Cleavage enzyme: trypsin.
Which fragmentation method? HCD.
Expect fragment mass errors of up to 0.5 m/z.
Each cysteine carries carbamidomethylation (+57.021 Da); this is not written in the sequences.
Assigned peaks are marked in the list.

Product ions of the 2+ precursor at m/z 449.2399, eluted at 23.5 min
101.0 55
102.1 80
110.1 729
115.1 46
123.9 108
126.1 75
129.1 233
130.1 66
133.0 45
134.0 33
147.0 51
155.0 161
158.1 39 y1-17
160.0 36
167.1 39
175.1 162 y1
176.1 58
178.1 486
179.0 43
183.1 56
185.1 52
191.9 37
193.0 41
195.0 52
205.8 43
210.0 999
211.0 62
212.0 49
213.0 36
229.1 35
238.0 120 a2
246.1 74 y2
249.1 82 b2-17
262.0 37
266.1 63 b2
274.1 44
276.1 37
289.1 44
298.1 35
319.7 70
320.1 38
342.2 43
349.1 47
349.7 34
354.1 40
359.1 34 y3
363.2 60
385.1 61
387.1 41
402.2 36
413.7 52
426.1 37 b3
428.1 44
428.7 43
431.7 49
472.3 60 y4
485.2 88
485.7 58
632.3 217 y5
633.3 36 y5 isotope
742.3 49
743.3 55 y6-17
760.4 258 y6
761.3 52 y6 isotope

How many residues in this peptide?
7 residues in total.

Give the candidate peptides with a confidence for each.
HQCLLAR - 0.99

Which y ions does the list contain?
y1, y2, y3, y4, y5 and y6.

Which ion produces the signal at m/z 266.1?
The peak at m/z 266.1 belongs to b2, i.e. the first 2 residues (HQ), charge 1+.